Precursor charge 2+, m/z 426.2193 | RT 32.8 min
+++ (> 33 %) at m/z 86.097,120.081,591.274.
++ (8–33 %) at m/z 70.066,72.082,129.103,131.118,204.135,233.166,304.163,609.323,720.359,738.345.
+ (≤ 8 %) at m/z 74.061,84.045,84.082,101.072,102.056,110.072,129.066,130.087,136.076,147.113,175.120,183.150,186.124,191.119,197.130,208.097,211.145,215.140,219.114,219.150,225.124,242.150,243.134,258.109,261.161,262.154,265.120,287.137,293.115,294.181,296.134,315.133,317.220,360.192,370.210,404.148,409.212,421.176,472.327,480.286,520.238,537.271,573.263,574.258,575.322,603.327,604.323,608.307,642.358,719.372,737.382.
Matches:
1) LFATDER (very strong)
Mods: none
Molecular formula: C37H58N10O13
Monoisotopic mass: 850.4185 Da
Matched intensity: 59%
Bond coverage: 5 of 6
From protein: tRNA N6-adenosine threonylcarbamoyltransferase (OSGEP, Q9NPF4)
Position in protein: 284-290
Species: Homo sapiens
Observed mass: 850.424 Da
Residues the ladder does not order: T4-D5
Peak assignments: 74.061 immonium T, 84.045 immonium E-H2O, 86.097 immonium L/I, 102.056 immonium E, 120.081 immonium F, 175.120 y1, 191.119 int(FA-CO), 219.114 int(FA), 233.166 a2, 261.161 b2, 287.137 y2-NH3, 304.163 y2, 520.238 y4, 573.263 y5-H2O, 591.274 y5, 738.345 y6

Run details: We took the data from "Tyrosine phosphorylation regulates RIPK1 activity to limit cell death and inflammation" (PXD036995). Species sampled: Homo sapiens. Conditions of this sample: strain: HEK293T; material: cells; genotype: overexpression of Flag-tagged human RIPK1; treatment: anti-Flag pull-down of Flag-RIPK1; extract: anti-Flag immunoprecipitate, in-gel tryptic digest. Enzyme: trypsin. The mass spectrometer used was Orbitrap Fusion, with HCD as the fragmentation method.